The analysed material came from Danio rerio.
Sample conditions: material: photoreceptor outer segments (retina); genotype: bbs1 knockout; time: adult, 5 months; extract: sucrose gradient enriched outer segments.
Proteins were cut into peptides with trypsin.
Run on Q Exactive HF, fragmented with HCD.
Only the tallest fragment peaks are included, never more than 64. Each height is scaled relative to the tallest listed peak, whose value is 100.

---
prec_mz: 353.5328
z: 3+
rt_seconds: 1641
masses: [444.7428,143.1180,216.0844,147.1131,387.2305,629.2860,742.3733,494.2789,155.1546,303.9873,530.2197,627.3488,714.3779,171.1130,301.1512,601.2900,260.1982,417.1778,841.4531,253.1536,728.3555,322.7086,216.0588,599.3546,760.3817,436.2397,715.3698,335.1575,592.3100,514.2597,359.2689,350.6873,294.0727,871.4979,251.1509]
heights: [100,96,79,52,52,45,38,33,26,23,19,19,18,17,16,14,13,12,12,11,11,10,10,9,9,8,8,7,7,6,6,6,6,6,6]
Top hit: AVDEREVLK (99%)
Modifications: none; Matched intensity: 50%; Taxon: Danio rerio; Observed mass: 1057.577 Da
Identified fragments: 143.1180 a2; 147.1131 y1; 171.1130 b2; 260.1982 y2; 322.7086 y5^2; 359.2689 y3; 387.2305 y6^2; 444.7428 y7^2; 494.2789 y8^2; 514.2597 int(EREV); 530.2197 int(DERE)